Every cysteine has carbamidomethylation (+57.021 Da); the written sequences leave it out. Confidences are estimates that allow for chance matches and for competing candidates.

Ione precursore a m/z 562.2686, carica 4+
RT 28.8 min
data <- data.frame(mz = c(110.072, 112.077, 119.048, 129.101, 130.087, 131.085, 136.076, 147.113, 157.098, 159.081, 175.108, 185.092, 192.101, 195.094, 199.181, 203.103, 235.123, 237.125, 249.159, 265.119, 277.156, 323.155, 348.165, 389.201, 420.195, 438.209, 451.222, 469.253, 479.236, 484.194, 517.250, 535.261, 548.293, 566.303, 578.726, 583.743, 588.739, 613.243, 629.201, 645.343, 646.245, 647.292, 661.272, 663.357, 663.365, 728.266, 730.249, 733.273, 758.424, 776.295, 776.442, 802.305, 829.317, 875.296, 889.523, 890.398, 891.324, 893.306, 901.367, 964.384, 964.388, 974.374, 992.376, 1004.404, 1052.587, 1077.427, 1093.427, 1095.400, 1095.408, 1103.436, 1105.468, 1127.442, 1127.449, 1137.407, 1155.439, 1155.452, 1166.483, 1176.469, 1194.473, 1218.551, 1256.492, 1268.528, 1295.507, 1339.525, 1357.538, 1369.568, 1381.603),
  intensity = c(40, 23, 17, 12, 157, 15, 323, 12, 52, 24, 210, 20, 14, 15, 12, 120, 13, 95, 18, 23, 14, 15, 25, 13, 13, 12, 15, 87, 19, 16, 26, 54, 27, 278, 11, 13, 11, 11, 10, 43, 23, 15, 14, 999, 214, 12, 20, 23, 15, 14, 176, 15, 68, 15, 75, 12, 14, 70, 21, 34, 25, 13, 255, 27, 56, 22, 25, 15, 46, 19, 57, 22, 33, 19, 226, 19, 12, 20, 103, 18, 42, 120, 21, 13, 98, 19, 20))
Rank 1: TTYTDEHSCVYILPPHGQK
Match confidence: 0.99
Calculated monoisotopic mass: 2245.0474 Da; Precursor error: -0.9 ppm; Bonds covered: 9 of 18; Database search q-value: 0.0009; Source protein: Salivary lipocalin (TSGP1, F6K8G8); Organism: Ornithodoros moubata; Precursor neutral mass: 2245.045 Da; Stretches of unproven order: Y3-C9, H16-Q18
Fragment matches: [(663.357, "y6"), (136.076, "imm Y"), (566.303, "y5"), (175.108, "a2"), (776.442, "y7"), (130.087, "y1-17"), (203.103, "b2"), (1194.473, "b10"), (1357.538, "b11"), (237.125, "TY-28 internal"), (469.253, "y4"), (889.523, "y8"), (1052.587, "y9"), (1095.408, "b9"), (110.072, "imm H"), (517.250, "PPHGQ internal"), (265.119, "TY internal"), (1176.469, "b10-18"), (185.092, "b2-18"), (249.159, "YI-28 internal"), (484.194, "HSCV internal"), (277.156, "YI internal"), (1339.525, "b11-18"), (129.101, "y1-18"), (1166.483, "a10"), (147.113, "y1"), (588.739, "b10-18^2")]

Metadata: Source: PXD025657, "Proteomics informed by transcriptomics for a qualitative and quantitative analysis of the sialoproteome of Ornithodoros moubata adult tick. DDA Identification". Sample: Ornithodoros moubata. Saliva of adult Ornithodoros moubata ticks was analysed separately for females and males to characterise the salivary proteome. Three biological replicate saliva pools per sex were run by label-free DDA LC-MS/MS. Conditions of this sample: material: saliva; time: adult. Protein digestion was performed with trypsin. The mass spectrometer was TripleTOF 6600.